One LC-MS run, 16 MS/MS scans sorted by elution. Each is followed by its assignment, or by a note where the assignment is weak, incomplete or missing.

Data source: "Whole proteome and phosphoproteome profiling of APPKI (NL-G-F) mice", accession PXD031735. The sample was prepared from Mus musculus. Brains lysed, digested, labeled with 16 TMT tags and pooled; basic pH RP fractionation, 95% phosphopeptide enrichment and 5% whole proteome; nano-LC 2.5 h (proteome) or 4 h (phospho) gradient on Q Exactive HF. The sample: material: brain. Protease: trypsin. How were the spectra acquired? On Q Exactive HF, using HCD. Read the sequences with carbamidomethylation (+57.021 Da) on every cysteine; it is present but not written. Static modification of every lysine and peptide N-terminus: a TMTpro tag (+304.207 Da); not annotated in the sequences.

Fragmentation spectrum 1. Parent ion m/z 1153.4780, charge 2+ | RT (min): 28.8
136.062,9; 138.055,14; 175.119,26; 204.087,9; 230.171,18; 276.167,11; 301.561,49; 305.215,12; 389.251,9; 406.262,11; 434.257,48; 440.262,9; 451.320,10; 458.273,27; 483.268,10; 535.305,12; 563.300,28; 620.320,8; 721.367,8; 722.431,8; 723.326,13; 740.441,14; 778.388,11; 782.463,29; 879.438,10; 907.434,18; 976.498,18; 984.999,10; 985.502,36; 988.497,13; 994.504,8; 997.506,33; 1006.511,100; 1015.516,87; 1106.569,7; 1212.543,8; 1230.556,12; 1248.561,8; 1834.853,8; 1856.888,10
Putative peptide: EEGTGES[Phospho]AGGS[Phospho]PARS[Phospho]LTR, 90%
Error: +2.8 ppm
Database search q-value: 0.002
Fragment matches: y(1) (175.119); y(2) (276.167); y(3) (389.251); b(1) (434.257); b(2) (563.300); b(3) (620.320); b(4) (721.367); b(5) (778.388); b(6) (907.434); y(4)-H3PO4 (458.273); y(7)-H3PO4 (782.463); a(1) (406.262); a(2) (535.305); a(6) (879.438); whole tag (305.215)

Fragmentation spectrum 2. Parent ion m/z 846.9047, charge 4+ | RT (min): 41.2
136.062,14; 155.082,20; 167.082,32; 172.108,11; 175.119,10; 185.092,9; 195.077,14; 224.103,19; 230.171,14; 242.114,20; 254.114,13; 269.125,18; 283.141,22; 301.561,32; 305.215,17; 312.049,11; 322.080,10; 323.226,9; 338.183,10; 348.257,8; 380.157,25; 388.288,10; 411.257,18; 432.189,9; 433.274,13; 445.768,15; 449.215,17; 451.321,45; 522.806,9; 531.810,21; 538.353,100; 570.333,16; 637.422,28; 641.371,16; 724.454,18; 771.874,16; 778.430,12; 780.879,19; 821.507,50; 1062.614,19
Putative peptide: GAHAHS[Phospho]GPTSAGSSSVPS[Phospho]PGQPGSPSVSK as its M+1 isotope, 10%; alternatively GAHAHSGPTSAGSSS[Phospho]VPS[Phospho]PGQPGSPSVSK as its M+1 isotope, 10%; alternatively GAHAHSGPTS[Phospho]AGSSSVPS[Phospho]PGQPGSPSVSK as its M+1 isotope, 10%; alternatively GAHAHSGPTSAGSS[Phospho]SVPS[Phospho]PGQPGSPSVSK as its M+1 isotope, 10%
Fragment matches under the best match: y(1) (451.321); y(2) (538.353); y(3) (637.422); y(4) (724.454); y(5) (821.507); y(5)++ (411.257); y(8) (1062.614); y(8)++ (531.810); b(2) (433.274); b(3) (570.333); b(4) (641.371); b(5) (778.430); y(6)-H2O++ (445.768); y(8)-H2O++ (522.806); internal-GP (155.082); internal-SP-H2O (167.082); internal-SP (185.092); internal-PGS-H2O (224.103); internal-PGS (242.114); internal-PGQ (283.141); internal-S[Phospho]GP (322.080); whole tag (305.215)

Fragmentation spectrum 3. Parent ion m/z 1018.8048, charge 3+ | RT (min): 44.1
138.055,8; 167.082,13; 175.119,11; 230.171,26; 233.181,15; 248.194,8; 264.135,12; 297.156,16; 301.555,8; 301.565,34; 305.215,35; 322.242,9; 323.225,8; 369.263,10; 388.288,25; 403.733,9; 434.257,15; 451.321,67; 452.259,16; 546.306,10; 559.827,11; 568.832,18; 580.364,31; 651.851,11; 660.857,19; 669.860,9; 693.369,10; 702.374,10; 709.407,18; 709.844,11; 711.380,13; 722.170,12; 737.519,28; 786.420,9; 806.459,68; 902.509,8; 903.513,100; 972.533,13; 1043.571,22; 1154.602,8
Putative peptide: KSS[Phospho]QDSDT[Phospho]PAQAS[Phospho]PPEEK, 50%; alternatively KS[Phospho]SQDSDT[Phospho]PAQAS[Phospho]PPEEK, 25%; alternatively KSS[Phospho]QDS[Phospho]DTPAQAS[Phospho]PPEEK, 15%; alternatively KS[Phospho]SQDS[Phospho]DTPAQAS[Phospho]PPEEK, 5%
Fragment matches under the best match: y(1) (451.321); y(2) (580.364); y(3) (709.407); y(4) (806.459); y(4)++ (403.733); y(5) (903.513); y(5)++ (452.259); b(1) (737.519); b(1)++ (369.263); y(6)-H3PO4 (972.533); y(7)-H3PO4 (1043.571); b(5)-H3PO4++ (568.832); b(7)-H3PO4++ (669.860); b(7)-H2O++ (709.844); internal-PAQ (297.156); whole tag (305.215)

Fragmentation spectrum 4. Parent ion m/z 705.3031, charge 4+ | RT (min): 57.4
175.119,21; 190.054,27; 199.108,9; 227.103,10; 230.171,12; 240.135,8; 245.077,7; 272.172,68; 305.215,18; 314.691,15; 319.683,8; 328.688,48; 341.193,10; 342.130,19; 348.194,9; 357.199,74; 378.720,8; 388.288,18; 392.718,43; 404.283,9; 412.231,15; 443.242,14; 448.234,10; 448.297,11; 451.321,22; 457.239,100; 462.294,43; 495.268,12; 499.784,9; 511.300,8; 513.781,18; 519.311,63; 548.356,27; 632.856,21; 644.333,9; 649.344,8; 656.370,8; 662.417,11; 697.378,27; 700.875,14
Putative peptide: VDHGAEIITQS[Phospho]PSRS[Phospho]S[Phospho]VAS[Phospho]PR, 20%; alternatively VDHGAEIITQS[Phospho]PS[Phospho]RSS[Phospho]VAS[Phospho]PR, 15%; alternatively VDHGAEIITQS[Phospho]PS[Phospho]RS[Phospho]SVAS[Phospho]PR, 15%; alternatively VDHGAEIIT[Phospho]QS[Phospho]PSRSS[Phospho]VAS[Phospho]PR, 10%
Fragment matches under the best match: y(1) (175.119); y(2) (272.172); b(1) (404.283); b(2) (519.311); b(3) (656.370); b(3)++ (328.688); b(4)++ (357.199); b(5)++ (392.718); b(6)++ (457.239); b(7)++ (513.781); y(3)-H3PO4 (341.193); y(4)-H3PO4 (412.231); y(5)-H3PO4 (511.300); b(3)-H2O++ (319.683); b(4)-H2O++ (348.194); b(6)-H2O++ (448.234); whole tag (305.215)

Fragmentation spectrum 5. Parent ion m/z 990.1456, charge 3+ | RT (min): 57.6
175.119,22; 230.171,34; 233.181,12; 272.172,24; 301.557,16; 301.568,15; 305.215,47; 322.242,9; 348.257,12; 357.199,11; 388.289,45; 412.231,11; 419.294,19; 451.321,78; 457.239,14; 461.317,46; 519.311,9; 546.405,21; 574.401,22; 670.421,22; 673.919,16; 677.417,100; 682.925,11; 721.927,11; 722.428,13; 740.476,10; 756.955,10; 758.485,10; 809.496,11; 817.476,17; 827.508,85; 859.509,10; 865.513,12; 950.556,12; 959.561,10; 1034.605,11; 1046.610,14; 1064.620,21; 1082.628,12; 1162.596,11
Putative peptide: RLPSS[Phospho]PAS[Phospho]PS[Phospho]PKGT[Phospho]PEK, 75%
Fragment matches: y(1) (451.321); y(3) (677.417); b(1) (461.317); b(2) (574.401); b(4) (758.485); y(5)-H3PO4 (817.476); y(7)-H3PO4++ (673.919); b(4)-H2O (740.476); b(5)-H3PO4 (827.508); b(8)-H3PO4 (1162.596); a(2) (546.405); whole tag (305.215)

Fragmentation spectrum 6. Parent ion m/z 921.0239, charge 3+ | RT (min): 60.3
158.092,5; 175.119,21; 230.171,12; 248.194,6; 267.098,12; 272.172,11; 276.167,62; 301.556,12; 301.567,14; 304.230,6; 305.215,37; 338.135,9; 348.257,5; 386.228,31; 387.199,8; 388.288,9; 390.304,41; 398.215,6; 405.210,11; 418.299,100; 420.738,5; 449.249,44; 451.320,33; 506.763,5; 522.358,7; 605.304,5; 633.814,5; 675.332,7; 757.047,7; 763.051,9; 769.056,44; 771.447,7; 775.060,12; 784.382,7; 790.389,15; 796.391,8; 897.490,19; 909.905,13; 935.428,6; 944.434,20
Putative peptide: LPS[Phospho]S[Phospho]SS[Phospho]EM[Oxidation]GSQDGS[Phospho]PLRETR, 10%; alternatively LPS[Phospho]SS[Phospho]S[Phospho]EM[Oxidation]GSQDGS[Phospho]PLRETR, 10%; alternatively LPS[Phospho]SSS[Phospho]EM[Oxidation]GS[Phospho]QDGS[Phospho]PLRETR, 10%; alternatively LPS[Phospho]S[Phospho]SSEM[Oxidation]GS[Phospho]QDGS[Phospho]PLRETR, 10%
Fragment matches under the best match: y(1) (175.119); y(2) (276.167); y(3) (405.210); y(6) (771.447); y(6)++ (386.228); b(1) (418.299); y(1)-NH3 (158.092); y(3)-H2O (387.199); y(7)-H3PO4++ (420.738); y(8)-H3PO4 (897.490); y(8)-H3PO4++ (449.249); y(9)-H3PO4++ (506.763); a(1) (390.304); whole tag (305.215)

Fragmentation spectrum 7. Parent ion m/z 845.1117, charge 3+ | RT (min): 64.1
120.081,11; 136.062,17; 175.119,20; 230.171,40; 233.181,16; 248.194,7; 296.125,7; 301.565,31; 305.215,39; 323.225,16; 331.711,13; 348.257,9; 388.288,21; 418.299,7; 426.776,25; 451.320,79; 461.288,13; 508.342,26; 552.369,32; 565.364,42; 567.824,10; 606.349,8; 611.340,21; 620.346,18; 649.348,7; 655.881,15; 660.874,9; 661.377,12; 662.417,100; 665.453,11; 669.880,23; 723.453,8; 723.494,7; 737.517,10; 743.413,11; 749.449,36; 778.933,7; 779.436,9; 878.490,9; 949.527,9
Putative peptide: KDS[Phospho]GSSSVFAESPGGK as its M+1 isotope, 70%; alternatively KDSGSSS[Phospho]VFAESPGGK as its M+1 isotope, 10%; alternatively KDSGSS[Phospho]SVFAESPGGK as its M+1 isotope, 10%; alternatively KDSGS[Phospho]SSVFAESPGGK as its M+1 isotope, 5%
Fragment matches under the best match: y(1) (451.320); y(2) (508.342); y(3) (565.364); y(4) (662.417); y(4)++ (331.711); y(5) (749.449); y(6) (878.490); y(7) (949.527); b(1) (737.517); b(2)++ (426.776); b(3)-H3PO4++ (461.288); b(7)-H3PO4++ (620.346); b(8)-H3PO4++ (669.880); b(9)-H3PO4++ (743.413); b(10)-H3PO4++ (778.933); imm(F) (120.081); whole tag (305.215); b(10)-H3PO4++ M+1 (779.436)

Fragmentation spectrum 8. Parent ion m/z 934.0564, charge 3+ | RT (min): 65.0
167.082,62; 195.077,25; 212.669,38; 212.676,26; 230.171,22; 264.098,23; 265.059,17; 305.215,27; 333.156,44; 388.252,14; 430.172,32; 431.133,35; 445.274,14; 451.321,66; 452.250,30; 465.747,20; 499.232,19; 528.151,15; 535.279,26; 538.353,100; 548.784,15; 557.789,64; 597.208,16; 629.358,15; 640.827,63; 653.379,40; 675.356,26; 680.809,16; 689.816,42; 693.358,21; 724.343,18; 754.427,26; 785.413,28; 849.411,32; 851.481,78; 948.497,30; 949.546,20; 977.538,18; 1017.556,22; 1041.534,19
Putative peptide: M[Oxidation]GPSSS[Phospho]PIPS[Phospho]PS[Phospho]PS[Phospho]PTDSK, 75%; alternatively M[Oxidation]GPSS[Phospho]SPIPS[Phospho]PS[Phospho]PS[Phospho]PTDSK, 15%
Fragment matches under the best match: y(1) (451.321); y(2) (538.353); y(3) (653.379); y(4) (754.427); y(5) (851.481); b(1) (452.250); b(4) (693.358); y(7)-H3PO4 (1017.556); b(2)-CH4SO (445.274); b(4)-CH4SO (629.358); b(6)-H3PO4 (849.411); whole tag (305.215)

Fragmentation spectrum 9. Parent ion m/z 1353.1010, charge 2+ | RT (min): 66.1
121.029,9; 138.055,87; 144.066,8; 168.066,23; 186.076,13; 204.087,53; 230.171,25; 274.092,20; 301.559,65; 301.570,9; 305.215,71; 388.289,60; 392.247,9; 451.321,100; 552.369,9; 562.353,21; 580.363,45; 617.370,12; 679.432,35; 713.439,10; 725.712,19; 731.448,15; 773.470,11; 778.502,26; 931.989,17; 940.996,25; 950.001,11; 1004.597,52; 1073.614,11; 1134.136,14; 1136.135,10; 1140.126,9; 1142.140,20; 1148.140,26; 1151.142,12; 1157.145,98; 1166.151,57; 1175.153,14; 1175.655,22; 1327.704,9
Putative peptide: SS[Phospho]RRS[Phospho]SS[Phospho]ELS[Phospho]PEVVEK, 20%; alternatively SS[Phospho]RRS[Phospho]S[Phospho]SELS[Phospho]PEVVEK, 20%; alternatively SS[Phospho]RRSS[Phospho]S[Phospho]ELS[Phospho]PEVVEK, 20%; alternatively SSRRS[Phospho]S[Phospho]S[Phospho]ELS[Phospho]PEVVEK, 10%
Fragment matches under the best match: y(1) (451.321); y(2) (580.363); y(3) (679.432); y(4) (778.502); y(6) (1004.597); b(1) (392.247); y(2)-H2O (562.353); y(7)-H3PO4 (1073.614); b(3)-H3PO4 (617.370); b(4)-H3PO4 (773.470); whole tag (305.215)

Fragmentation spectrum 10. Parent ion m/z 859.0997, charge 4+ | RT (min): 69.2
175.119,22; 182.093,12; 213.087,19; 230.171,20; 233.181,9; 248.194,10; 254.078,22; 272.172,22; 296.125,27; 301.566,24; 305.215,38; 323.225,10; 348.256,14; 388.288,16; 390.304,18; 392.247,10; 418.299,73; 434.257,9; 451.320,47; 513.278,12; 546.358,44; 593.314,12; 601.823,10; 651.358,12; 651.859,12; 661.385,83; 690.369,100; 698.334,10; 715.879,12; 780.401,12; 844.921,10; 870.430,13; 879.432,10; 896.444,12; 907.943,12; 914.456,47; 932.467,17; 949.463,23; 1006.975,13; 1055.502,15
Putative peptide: LQDS[Phospho]SDPDT[Phospho]GS[Phospho]EEEVSSRLS[Phospho]PPHSPR, 35%; alternatively LQDSS[Phospho]DPDT[Phospho]GS[Phospho]EEEVSSRLS[Phospho]PPHSPR, 30%; alternatively LQDS[Phospho]SDPDT[Phospho]GS[Phospho]EEEVS[Phospho]SRLSPPHSPR, 5%; alternatively LQDS[Phospho]SDPDT[Phospho]GS[Phospho]EEEVSS[Phospho]RLSPPHSPR, 5%
Fragment matches under the best match: y(1) (175.119); y(2) (272.172); y(5) (593.314); y(6) (690.369); b(1) (418.299); b(2) (546.358); b(3) (661.385); y(11)-H3PO4++ (601.823); y(12)-H3PO4++ (651.358); y(13)-H3PO4++ (715.879); y(14)-H3PO4++ (780.401); y(15)-H3PO4++ (844.921); b(6)-H3PO4 (932.467); a(1) (390.304); internal-DP (213.087); whole tag (305.215); y(12)-H3PO4++ M+1 (651.859)

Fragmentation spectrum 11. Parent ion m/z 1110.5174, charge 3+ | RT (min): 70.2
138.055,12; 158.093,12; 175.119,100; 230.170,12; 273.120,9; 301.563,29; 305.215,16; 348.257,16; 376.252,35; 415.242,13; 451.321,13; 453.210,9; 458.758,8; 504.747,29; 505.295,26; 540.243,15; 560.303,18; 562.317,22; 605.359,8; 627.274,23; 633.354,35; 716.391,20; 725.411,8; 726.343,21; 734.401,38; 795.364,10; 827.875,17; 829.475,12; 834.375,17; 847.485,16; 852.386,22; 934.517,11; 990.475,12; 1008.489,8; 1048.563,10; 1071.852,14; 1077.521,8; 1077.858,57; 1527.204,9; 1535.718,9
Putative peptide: AEGATLSNATGAVESTSQAGDRGS[Phospho]VSSYDR as its M+1 isotope, 98%
Fragment matches: y(1) (175.119); y(3) (453.210); y(4) (540.243); y(5) (627.274); y(6) (726.343); b(1) (376.252); b(2) (505.295); b(3) (562.317); b(4) (633.354); b(5) (734.401); b(6) (847.485); b(7) (934.517); b(8) (1048.563); y(1)-NH3 (158.093); y(2)-NH3 (273.120); y(7)-H3PO4 (795.364); y(8)-H3PO4 (852.386); y(9)-H3PO4 (1008.489); y(9)-H3PO4++ (504.747); y(16)-H3PO4++ (827.875); b(5)-H2O (716.391); b(6)-H2O (829.475); a(1) (348.257); a(4) (605.359); prec-H3PO4+++ (1077.521); whole tag (305.215); prec-H3PO4+++ M+1 (1077.858)

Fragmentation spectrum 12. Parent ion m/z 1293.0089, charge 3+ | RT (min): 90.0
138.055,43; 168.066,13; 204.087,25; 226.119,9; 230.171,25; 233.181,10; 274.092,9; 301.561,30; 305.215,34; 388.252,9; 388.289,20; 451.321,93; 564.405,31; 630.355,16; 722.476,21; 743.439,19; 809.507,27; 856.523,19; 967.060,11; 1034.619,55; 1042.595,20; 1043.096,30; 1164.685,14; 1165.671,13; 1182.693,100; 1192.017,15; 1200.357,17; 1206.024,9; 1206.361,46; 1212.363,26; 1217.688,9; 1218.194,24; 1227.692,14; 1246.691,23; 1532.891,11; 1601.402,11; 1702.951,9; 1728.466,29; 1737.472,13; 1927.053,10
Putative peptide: M[Oxidation]NQLLSRT[Phospho]PALS[Phospho]PQRPLTTQQPQSGTLK as its M+1 isotope, 65%; alternatively M[Oxidation]NQLLS[Phospho]RTPALS[Phospho]PQRPLTTQQPQSGTLK as its M+1 isotope, 20%
Fragment matches under the best match: y(1) (451.321); y(2) (564.405); y(4) (722.476); y(5) (809.507); y(7) (1034.619); y(16)++ (1042.595); y(20)-H3PO4++ (1217.688); b(3)-CH4SO (630.355); b(4)-CH4SO (743.439); b(5)-CH4SO (856.523); b(8)-H3PO4 (1246.691); whole tag (305.215); y(16)++ M+1 (1043.096); y(20)-H3PO4++ M+1 (1218.194)

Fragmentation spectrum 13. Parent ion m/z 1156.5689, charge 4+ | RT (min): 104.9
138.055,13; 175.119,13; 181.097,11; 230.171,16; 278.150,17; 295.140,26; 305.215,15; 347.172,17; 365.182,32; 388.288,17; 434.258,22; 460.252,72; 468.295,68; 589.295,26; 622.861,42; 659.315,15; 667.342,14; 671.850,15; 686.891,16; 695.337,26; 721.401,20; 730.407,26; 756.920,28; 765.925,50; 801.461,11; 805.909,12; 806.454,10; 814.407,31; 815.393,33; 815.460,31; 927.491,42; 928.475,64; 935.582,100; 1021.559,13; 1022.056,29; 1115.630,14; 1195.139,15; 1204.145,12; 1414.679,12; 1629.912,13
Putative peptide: EKS[Phospho]PPDQSAVPNT[Phospho]PPST[Phospho]PVKLEEDLPQEPTSR, 55%; alternatively EKS[Phospho]PPDQSAVPNT[Phospho]PPS[Phospho]TPVKLEEDLPQEPTSR, 15%; alternatively EKS[Phospho]PPDQSAVPNTPPS[Phospho]T[Phospho]PVKLEEDLPQEPTSR, 15%
Fragment matches under the best match: y(1) (175.119); y(4) (460.252); y(5) (589.295); y(7) (814.407); y(8) (927.491); y(15)++ (1021.559); b(1) (434.258); b(6)++ (671.850); b(3)-H3PO4 (935.582); b(3)-H3PO4++ (468.295); b(6)-H3PO4++ (622.861); b(7)-H3PO4++ (686.891); b(8)-H3PO4++ (730.407); b(9)-H3PO4++ (765.925); b(9)-H2O++ (805.909); b(10)-H3PO4 (1629.912); b(10)-H3PO4++ (815.460); whole tag (305.215); y(15)++ M+1 (1022.056)

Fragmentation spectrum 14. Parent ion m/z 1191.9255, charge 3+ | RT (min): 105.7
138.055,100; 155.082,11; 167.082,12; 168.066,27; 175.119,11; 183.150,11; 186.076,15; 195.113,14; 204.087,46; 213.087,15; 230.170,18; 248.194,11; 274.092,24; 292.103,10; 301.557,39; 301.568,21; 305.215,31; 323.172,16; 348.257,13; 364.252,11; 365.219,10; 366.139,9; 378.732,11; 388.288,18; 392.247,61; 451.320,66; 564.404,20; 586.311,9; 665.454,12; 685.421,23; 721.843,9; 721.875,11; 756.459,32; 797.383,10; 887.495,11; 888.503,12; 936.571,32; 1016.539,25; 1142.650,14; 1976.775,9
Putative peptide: SPPVAMETASTGM[Oxidation]AAVPDALDHS[Phospho]PSSTLK as its M+1 isotope, 85%
Fragment matches: y(1) (451.320); y(2) (564.404); y(3) (665.454); y(6) (936.571); b(1) (392.247); b(4) (685.421); b(5) (756.459); b(6) (887.495); b(7) (1016.539); y(8)-H3PO4 (1142.650); a(1) (364.252); internal-PPVA (365.219); whole tag (305.215); b(6) M+1 (888.503)

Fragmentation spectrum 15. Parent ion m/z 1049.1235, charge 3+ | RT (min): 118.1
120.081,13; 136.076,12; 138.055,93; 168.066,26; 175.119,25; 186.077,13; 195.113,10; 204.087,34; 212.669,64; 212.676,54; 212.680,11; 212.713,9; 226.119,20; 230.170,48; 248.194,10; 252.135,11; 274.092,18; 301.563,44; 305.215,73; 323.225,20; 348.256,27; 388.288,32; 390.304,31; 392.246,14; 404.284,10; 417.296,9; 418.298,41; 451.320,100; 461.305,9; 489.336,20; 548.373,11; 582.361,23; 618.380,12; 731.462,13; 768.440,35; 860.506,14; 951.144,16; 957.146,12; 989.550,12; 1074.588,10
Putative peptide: IAELEEERS[Phospho]QGSTS[Phospho]NS[Phospho]DWMK, 15%; alternatively IAELEEERSQGS[Phospho]TS[Phospho]NS[Phospho]DWMK, 10%; alternatively IAELEEERS[Phospho]QGS[Phospho]TSNS[Phospho]DWMK, 10%; alternatively IAELEEERS[Phospho]QGST[Phospho]SNS[Phospho]DWMK, 10%
Fragment matches under the best match: y(1) (451.320); y(2) (582.361); y(3) (768.440); b(1) (418.298); b(2) (489.336); b(3) (618.380); b(4) (731.462); b(5) (860.506); b(6) (989.550); a(1) (390.304); whole tag (305.215)

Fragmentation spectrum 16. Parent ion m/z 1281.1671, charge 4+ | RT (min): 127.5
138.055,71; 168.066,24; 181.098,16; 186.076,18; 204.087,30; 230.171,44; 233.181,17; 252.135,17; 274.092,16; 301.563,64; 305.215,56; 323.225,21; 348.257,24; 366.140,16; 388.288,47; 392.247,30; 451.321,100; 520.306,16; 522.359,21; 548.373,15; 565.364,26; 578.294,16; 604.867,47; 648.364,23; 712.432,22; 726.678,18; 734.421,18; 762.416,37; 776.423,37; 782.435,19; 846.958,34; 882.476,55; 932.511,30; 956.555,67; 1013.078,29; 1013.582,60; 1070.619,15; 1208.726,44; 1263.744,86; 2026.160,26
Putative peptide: SQQQKPEEEAVSSSQS[Phospho]PTATEIPGPLGSGLM[Oxidation]PPLPFFNK as its M+2 isotope, 40%; alternatively SQQQKPEEEAVSS[Phospho]SQSPTATEIPGPLGSGLM[Oxidation]PPLPFFNK as its M+2 isotope, 10%; alternatively SQQQKPEEEAVSSS[Phospho]QSPTATEIPGPLGSGLM[Oxidation]PPLPFFNK as its M+2 isotope, 10%; alternatively SQQQKPEEEAVSSSQSPTATEIPGPLGS[Phospho]GLM[Oxidation]PPLPFFNK as its M+2 isotope, 10%
Fragment matches under the best match: y(1) (451.321); y(2) (565.364); y(3) (712.432); y(5) (956.555); y(8) (1263.744); b(1) (392.247); b(2) (520.306); b(3) (648.364); b(4) (776.423); b(5) (1208.726); b(5)++ (604.867); b(8)++ (782.435); b(9)++ (846.958); b(10)++ (882.476); internal-PGP (252.135); whole tag (305.215)